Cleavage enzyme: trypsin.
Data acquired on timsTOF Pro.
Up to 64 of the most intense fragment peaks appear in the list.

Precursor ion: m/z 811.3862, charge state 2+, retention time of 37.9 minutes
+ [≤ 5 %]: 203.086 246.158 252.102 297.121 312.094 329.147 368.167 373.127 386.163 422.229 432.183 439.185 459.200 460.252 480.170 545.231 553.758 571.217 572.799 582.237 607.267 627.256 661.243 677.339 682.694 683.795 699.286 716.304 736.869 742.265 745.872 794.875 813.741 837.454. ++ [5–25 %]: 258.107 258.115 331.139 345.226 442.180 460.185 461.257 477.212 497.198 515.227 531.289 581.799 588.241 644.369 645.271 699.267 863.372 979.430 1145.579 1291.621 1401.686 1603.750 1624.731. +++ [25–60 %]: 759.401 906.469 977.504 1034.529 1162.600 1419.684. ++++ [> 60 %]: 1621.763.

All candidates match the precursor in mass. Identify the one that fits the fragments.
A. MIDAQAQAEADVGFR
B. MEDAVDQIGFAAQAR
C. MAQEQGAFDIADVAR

Option C. How many b and y ions does each candidate match? 1 for A, 3 for B and 21 for C.

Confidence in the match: 99%
Ions assigned:
246.158 y2
345.226 y3
460.252 y4
531.289 y5
644.369 y6
759.401 y7
906.469 y8
977.504 y9
1034.529 y10
1162.600 y11
581.799 y11^2
1291.621 y12
1419.684 y13
745.872 y14^2
203.086 b2
331.139 b3
460.185 b4
588.241 b5
645.271 b6
716.304 b7
863.372 b8
1145.579 y11-NH3
572.799 y11-H2O^2
1401.686 y13-H2O
736.869 y14-H2O^2
442.180 b4-H2O
571.217 b5-NH3
627.256 b6-H2O
699.286 b7-NH3
1621.763 precursor
258.107 QE internal
329.147 AQE internal